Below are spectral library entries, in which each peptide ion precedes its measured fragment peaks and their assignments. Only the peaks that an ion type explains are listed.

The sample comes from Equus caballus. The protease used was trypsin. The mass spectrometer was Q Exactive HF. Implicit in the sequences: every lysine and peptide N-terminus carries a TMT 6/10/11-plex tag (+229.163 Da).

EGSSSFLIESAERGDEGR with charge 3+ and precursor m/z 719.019
112.087	12 [imm(R-NH3)],
120.081	62 [imm(F)],
157.108	4 [y1-H2O],
158.092	13 [y1-NH3],
175.119	33 [y1],
215.114	9 [y2-NH3],
215.139	3 [internal IE-CO],
230.170	53 [cleaved tag],
232.140	80 [y2],
243.133	4 [internal IE],
330.163	7 [internal IES],
331.217	16 [a1],
343.172	9 [y3-H2O],
345.169	21 [y6 2+],
359.212	17 [b1],
361.182	100 [y3],
416.233	18 [b2],
458.199	4 [y4-H2O],
475.271	4 [a3],
488.725	37 [y9 2+],
503.264	6 [b3],
533.231	23 [y5],
553.247	3 [y10 2+],
572.287	3 [b4-H2O],
590.297	9 [b4],
609.789	3 [y11 2+],
649.333	7 [a5],
659.319	21 [b5-H2O],
672.305	9 [y6-NH3],
677.329	50 [b5],
689.333	4 [y6],
713.016	9 [parent-H2O 3+],
713.350	17 [parent-NH3 3+],
796.403	19 [a6],
801.347	10 [y7-NH3],
806.386	9 [b6-H2O],
811.913	5 [b13 2+],
824.398	81 [b6],
870.412	4 [y16 2+],
872.385	11 [y8-NH3],
897.938	56 [b15 2+],
909.488	5 [a7],
937.482	58 [b7],
959.417	25 [y9-NH3],
962.459	15 [b16 2+],
976.445	4 [y9],
990.960	11 [b17 2+],
1050.564	10 [b8],
1088.459	31 [y10-NH3],
1105.485	3 [y10],
1179.607	9 [b9],
1201.542	15 [y11-NH3],
1314.630	7 [y12-NH3],
1466.718	4 [b12]
Confidence: confident

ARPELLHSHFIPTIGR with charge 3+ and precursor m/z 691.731
110.072	100 [imm(H)],
112.087	9 [imm(R-NH3)],
120.081	7 [imm(F)],
158.092	6 [y1-NH3],
171.112	4 [internal IG],
175.119	36 [y1],
181.097	7 [internal PT-H2O],
197.103	7 [internal HS-CO],
199.108	7 [internal PT],
207.088	4 [internal HS-H2O],
215.114	7 [y2-NH3],
225.098	27 [internal HS],
230.170	47 [cleaved tag],
232.140	3 [y2],
257.140	12 [internal HF-CO],
285.134	12 [internal HF],
301.207	3 [b1],
328.198	6 [y3-NH3],
342.204	9 [b4 2+],
345.225	5 [y3],
372.167	14 [internal SHF],
398.218	5 [internal HFI],
455.291	7 [b6 2+],
457.309	4 [b2],
470.772	5 [y8 2+],
485.251	4 [internal SHFI],
514.288	4 [y9 2+],
515.306	5 [b7-NH3 2+],
523.819	26 [b7 2+],
525.315	5 [y5-H2O],
526.298	16 [y5-NH3],
543.325	80 [y5],
558.330	14 [b8-H2O 2+],
567.335	17 [b8 2+],
626.859	15 [b9-H2O 2+],
635.864	29 [b9 2+],
656.409	41 [y6],
666.378	5 [b4-NH3],
683.404	11 [b4],
685.732	9 [parent-H2O 3+],
686.063	15 [parent-NH3 3+],
700.393	4 [b10-H2O 2+],
709.399	23 [b10 2+],
765.941	11 [b11 2+],
779.462	10 [b5-NH3],
796.487	8 [b5],
803.477	56 [y7],
881.576	22 [a6],
892.545	11 [b6-NH3],
909.572	17 [b6],
922.521	3 [y8-H2O],
940.537	24 [y8],
1009.563	4 [y9-H2O],
1018.635	14 [a7],
1027.568	20 [y9],
1046.633	14 [b7],
1105.666	9 [a8],
1115.653	6 [b8-H2O],
1133.660	13 [b8]
Confidence: confident

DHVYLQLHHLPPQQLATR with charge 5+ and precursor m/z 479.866
110.072	100 [imm(H)],
112.087	2 [imm(R-NH3)],
136.076	12 [imm(Y)],
145.097	2 [internal AT-CO],
158.092	7 [y1-NH3],
173.092	3 [internal AT],
175.119	21 [y1],
195.113	4 [internal PP],
214.155	2 [internal LQ-CO],
223.155	5 [internal LH-CO],
226.118	4 [internal PQ],
230.170	24 [cleaved tag],
241.631	3 [b2 2+],
242.150	2 [internal LQ],
251.150	4 [internal LH],
259.140	6 [y2-NH3],
276.166	6 [y2],
285.672	2 [y5-H2O 2+],
291.166	6 [b3 2+],
323.171	4 [internal PPQ],
330.177	3 [y3-NH3],
345.197	7 [b1],
347.203	27 [y3],
372.697	8 [b4 2+],
388.209	2 [internal LHH],
429.240	3 [b5 2+],
454.261	2 [a2],
458.248	14 [b9 3+],
460.287	19 [y4],
482.256	18 [b2],
493.268	13 [b6 2+],
495.943	5 [b10 3+],
549.810	5 [b7 2+],
571.319	7 [y5-NH3],
581.324	9 [b3],
588.346	12 [y5],
609.334	3 [b8-H2O 2+],
618.340	14 [b8 2+],
686.869	11 [b9 2+],
699.378	2 [y6-NH3],
743.410	5 [b10 2+],
744.381	4 [b4],
857.470	4 [b5],
985.530	6 [b6],
1098.614	12 [b7],
1235.673	3 [b8]
Confidence: confident

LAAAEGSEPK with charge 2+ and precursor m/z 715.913
230.170	100 [cleaved tag],
315.259	21 [a1],
343.254	34 [b1],
376.275	17 [y1],
386.296	6 [a2],
414.291	31 [b2],
457.333	3 [a3],
473.328	88 [y2],
485.328	25 [b3],
528.371	3 [a4],
556.365	15 [b4],
602.370	6 [y3],
657.413	4 [a5],
685.408	14 [b5],
689.402	4 [y4],
706.910	3 [parent-H2O 2+],
742.428	8 [b6],
746.424	17 [y5],
801.466	3 [a7],
829.460	10 [b7],
875.465	8 [y6],
930.510	9 [a8],
940.493	4 [b8-H2O],
946.505	12 [y7],
958.504	24 [b8],
1017.542	12 [y8],
1070.567	2 [y9-H2O],
1088.581	12 [y9]
Confidence: confident